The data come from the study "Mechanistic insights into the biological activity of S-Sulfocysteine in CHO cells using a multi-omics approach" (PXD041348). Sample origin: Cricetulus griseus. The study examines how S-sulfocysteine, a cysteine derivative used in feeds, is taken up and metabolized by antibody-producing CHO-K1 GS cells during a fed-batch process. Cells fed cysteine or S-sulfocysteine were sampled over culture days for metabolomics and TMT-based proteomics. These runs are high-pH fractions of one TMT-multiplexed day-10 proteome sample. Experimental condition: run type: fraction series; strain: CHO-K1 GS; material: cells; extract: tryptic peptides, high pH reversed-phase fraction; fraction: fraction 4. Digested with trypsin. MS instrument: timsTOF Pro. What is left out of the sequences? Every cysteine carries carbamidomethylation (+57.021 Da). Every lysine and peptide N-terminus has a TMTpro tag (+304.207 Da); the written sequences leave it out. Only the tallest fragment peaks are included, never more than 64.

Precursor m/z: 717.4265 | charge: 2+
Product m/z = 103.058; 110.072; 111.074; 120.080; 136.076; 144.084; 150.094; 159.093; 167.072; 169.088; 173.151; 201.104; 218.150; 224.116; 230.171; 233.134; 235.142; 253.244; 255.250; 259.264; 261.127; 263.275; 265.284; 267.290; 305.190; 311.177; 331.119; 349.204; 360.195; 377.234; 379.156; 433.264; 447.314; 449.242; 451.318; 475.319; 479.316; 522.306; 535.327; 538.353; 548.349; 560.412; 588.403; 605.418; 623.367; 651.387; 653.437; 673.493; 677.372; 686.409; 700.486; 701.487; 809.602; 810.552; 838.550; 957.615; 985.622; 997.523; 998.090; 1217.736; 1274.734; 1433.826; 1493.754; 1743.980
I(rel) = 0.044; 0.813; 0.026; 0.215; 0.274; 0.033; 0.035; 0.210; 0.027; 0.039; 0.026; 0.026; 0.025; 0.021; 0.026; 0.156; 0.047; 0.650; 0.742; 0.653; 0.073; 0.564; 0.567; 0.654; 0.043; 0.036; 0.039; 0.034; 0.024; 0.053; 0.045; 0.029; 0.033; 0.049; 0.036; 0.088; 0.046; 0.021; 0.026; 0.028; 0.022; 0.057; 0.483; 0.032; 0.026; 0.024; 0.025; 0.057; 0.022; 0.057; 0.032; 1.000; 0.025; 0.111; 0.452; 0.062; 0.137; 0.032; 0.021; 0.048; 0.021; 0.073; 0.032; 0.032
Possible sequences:
1) GLLLHFPYVA (confidence 98%)
PTMs: only the fixed ones
Molecular formula: C65[13C]7H109N13[15N]2O15
Calculated monoisotopic mass: 1432.8403 Da
Error: -1.3 ppm
Explained intensity: 41%
Backbone bonds with an ion: 6 of 9
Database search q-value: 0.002
Precursor neutral mass: 1432.838 Da
Order not fixed by the main ion series: G1-L2, P7-Y8, V9-A10
Identified fragments:
y4	449.242
b2	475.319
b3	588.403
b4	701.487
b5	838.550
b6	985.622
b8^2	623.367
a3	560.412
a4	673.493
a5	810.552
a6	957.615
Imm-H	110.072
Imm-F	120.080
Imm-Y	136.076
Imm-H iso1	111.074